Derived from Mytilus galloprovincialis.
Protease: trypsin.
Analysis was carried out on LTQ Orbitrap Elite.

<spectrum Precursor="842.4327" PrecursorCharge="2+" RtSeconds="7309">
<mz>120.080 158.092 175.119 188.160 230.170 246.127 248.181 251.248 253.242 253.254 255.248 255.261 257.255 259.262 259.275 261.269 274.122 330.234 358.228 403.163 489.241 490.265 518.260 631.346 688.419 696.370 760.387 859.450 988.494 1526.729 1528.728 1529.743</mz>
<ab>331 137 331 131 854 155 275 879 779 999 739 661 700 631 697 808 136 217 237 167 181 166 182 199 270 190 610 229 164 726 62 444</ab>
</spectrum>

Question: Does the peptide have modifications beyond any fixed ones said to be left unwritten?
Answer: Yes (a TMT 6/10/11-plex tag on the N-terminus and carbamidomethylation on C2).

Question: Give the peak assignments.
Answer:
175.119 → y1 +R
696.370 → y6
358.228 → b1 +[TMT6plex]-Q
518.260 → b2 +C[Carbamidomethyl]
631.346 → b3 +L
760.387 → b4 +E
859.450 → b5 +V
988.494 → b6 +E
158.092 → y1-NH3
330.234 → a1
490.265 → a2
403.163 → int C[Carbamidomethyl]LE
120.080 → Imm-F
230.170 → whole tag

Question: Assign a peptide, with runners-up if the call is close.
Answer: {"[TMT6plex]-QC[Carbamidomethyl]LEVESSFLSR": "99%"}